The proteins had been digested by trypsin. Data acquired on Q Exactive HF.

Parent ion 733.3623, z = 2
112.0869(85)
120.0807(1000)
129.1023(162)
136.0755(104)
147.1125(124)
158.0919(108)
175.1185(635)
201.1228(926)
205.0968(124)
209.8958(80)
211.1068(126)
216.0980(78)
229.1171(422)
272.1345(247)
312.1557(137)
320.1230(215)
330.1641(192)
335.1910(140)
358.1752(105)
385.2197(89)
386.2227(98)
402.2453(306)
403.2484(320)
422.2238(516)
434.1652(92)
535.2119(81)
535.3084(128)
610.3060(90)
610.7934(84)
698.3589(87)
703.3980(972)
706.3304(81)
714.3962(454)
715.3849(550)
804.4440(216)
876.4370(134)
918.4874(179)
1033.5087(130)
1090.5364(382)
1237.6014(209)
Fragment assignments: 147.1125 = y1 +K; 335.1910 = y3 +ST; 422.2238 = y4 +S; 535.3084 = y5 +I; 703.3980 = y7 +PA; 804.4440 = y8 +T; 918.4874 = y9 +N; 1033.5087 = y10 +D; 1090.5364 = y11 +G; 1237.6014 = y12 +F; 229.1171 = b2 +EV; 129.1023 = y1-H2O; 610.3060 = y12-H2O²⁺; 610.7934 = y12-NH3²⁺; 211.1068 = b2-H2O; 358.1752 = b3-H2O; 201.1228 = a2; 205.0968 = FG internal; 216.0980 = NT internal; 320.1230 = FGD internal; 434.1652 = FGDN internal; 120.0807 = F immonium
Assignment: EVFGDNTPAISSTK
Confidence: 99%
Lower-ranked matches: none found
Theoretical neutral mass: 1464.7096 Da; Mass error: +0.3 ppm; Share of listed intensity explained: 63%; Bonds covered: 10 of 13; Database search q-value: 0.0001; Neutral mass: 1464.710 Da